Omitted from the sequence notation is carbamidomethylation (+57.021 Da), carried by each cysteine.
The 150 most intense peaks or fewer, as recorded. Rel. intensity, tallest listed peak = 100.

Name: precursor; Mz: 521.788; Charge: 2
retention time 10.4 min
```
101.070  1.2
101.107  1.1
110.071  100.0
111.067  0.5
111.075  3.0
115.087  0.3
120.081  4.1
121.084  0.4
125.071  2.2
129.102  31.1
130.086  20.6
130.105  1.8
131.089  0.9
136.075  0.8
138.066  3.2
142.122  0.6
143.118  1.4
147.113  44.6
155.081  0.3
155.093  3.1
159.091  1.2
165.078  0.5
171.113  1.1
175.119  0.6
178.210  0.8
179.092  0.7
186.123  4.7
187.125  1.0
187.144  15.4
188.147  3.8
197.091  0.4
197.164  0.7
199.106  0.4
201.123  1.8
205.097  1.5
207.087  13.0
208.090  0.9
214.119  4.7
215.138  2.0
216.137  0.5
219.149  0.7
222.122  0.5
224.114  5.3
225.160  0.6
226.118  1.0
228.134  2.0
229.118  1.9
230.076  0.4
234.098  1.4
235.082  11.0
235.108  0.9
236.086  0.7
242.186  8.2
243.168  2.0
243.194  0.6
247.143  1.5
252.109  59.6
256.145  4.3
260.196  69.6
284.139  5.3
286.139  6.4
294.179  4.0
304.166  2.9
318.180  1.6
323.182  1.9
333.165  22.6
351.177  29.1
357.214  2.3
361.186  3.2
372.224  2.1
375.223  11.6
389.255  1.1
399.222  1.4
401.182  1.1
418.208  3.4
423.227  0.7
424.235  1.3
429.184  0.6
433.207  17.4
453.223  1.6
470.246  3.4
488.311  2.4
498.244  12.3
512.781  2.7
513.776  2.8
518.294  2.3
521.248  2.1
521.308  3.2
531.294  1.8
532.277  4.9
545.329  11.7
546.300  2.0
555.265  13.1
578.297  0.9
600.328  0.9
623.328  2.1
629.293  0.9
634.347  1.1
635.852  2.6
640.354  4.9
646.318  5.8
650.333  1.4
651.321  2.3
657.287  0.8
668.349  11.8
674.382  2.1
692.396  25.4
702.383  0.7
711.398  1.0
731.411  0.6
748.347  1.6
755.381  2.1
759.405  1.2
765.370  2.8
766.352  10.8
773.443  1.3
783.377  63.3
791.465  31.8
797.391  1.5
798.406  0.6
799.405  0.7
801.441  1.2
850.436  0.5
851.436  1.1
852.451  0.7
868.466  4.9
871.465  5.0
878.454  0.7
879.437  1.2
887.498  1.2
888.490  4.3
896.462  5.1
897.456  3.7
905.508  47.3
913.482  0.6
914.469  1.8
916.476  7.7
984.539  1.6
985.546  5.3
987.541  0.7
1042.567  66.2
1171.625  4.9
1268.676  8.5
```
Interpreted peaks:
101.11: immonium K
110.07: immonium H
111.08: immonium H+i
120.08: immonium F
121.08: immonium F+i
129.10: y1-H2O
130.09: y1-NH3
130.11: y1-H2O+i
131.09: y1-NH3+i
143.12: internal-GL-CO
147.11: y1
171.11: internal-GL
186.12: internal-NV-CO
187.13: internal-NV-CO+i
201.12: internal-LD-CO
205.10: internal-FG
214.12: internal-NV
219.15: internal-VF-CO
224.11: a2
229.12: internal-LD
234.10: b2-H2O
235.08: b2-NH3
236.09: b2-NH3+i
242.19: y2-H2O
243.17: y2-NH3
247.14: internal-VF
252.11: b2
260.20: y2
286.14: internal-GLD
304.17: internal-VFG
318.18: internal-FGL
323.18: a3
333.17: b3-H2O
351.18: b3
357.21: y3-H2O
361.19: internal-NVF
375.22: y3
399.22: internal-GLDL
418.21: internal-NVFG
433.21: internal-FGLD
488.31: y4
498.24: b4
512.78: prec-H2O^2
545.33: y5
555.27: b5
640.35: a6
650.33: b6-H2O
651.32: b6-NH3
668.35: b6
674.38: y6-H2O
692.40: y6
755.38: a7
765.37: b7-H2O
766.35: b7-NH3
783.38: b7
791.47: y7
868.47: a8
878.45: b8-H2O
879.44: b8-NH3
887.50: y8-H2O
896.46: b8
905.51: y8
1042.57: prec
ID: HNVFGLDLK, confident, 99%
Modifications: none; Matched intensity: 82%; Residues whose order the peaks leave open: none

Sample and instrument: Digest: trypsin. Instrument: Orbitrap Fusion Lumos.